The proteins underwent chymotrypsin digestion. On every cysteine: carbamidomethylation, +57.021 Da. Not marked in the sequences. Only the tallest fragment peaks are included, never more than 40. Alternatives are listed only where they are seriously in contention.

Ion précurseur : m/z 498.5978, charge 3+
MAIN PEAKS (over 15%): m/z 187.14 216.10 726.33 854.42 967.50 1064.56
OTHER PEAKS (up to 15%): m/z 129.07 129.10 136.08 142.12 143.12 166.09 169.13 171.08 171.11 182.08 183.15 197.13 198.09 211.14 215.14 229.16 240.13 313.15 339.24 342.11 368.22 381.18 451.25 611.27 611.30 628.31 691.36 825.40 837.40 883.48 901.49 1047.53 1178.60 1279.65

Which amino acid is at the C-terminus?
Y = tyrosine.

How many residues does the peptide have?
The peptide is 12 residues long.

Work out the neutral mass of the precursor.
By the relation M = (m/z − 1.00728) × 3, M is 1492.772 Da.

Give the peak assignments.
y1 at 182.08 | y2 at 342.11 | y4 at 611.30 | y5 at 726.33 | y6 at 854.42 | y7 at 967.50 | y8 at 1064.56 | y9 at 1178.60 | y10 at 1279.65 | b2 at 215.14 | b8 at 883.48 | y6-NH3 at 837.40 | y8-NH3 at 1047.53 | b2-H2O at 197.13 | a2 at 187.14 | int PL-CO at 183.15 | int TN-H2O at 198.09 | int PL at 211.14 | int TN at 216.10 | int TNP at 313.15 | int PLK at 339.24 | imm Y at 136.08

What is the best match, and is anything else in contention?
TITNPLKDRICY
Confidence: firm, 99%

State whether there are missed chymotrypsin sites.
1, C-terminal to L6.